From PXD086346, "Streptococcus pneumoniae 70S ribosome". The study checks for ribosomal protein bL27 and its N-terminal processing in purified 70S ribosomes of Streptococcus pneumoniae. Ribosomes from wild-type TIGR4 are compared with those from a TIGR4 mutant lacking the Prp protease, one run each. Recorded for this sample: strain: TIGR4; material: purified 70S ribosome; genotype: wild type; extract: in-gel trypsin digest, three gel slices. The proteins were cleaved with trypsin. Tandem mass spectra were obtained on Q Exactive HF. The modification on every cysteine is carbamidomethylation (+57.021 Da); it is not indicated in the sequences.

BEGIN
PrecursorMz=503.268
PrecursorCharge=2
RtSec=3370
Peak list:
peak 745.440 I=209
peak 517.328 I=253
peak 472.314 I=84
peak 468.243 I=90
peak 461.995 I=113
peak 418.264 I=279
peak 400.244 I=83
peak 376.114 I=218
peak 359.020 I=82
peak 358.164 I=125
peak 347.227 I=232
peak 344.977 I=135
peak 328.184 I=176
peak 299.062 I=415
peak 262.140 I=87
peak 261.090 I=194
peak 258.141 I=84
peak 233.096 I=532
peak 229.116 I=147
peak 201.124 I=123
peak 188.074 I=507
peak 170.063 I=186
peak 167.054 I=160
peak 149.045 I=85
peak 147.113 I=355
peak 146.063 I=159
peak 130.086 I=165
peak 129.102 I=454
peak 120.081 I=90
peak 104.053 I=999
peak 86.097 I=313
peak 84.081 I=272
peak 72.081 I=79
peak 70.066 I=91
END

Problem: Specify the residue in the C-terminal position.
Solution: Lysine [K].

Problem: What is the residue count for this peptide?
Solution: The peptide is 9 residues long.

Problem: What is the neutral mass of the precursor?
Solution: By the relation M = (m/z − 1.00728) × 2, M is 1004.521 Da.

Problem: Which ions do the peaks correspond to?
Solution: 147.11 y1; 347.23 y3; 418.26 y4; 517.33 y5; 745.44 y7; 261.09 b2; 376.11 b3; 129.10 y1-H2O; 130.09 y1-NH3; 201.12 y4-NH3++; 233.10 a2; 229.12 int. DI; 258.14 int. VAS; 328.18 int. DIV; 72.08 immonium V; 84.08 immonium K-NH3; 86.10 immonium L/I; 104.05 immonium M

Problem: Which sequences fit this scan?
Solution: MEDIVASIK
Probability: 99%
Not ruled out: -

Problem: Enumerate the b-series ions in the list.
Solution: b2 and b3.

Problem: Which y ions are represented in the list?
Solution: y1, y3, y4, y5 and y7.

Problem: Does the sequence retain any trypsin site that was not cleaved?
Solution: No missed cleavages.

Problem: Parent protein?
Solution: ATP-dependent 6-phosphofructokinase (pfkA, Q97RC6), residues 198 to 206.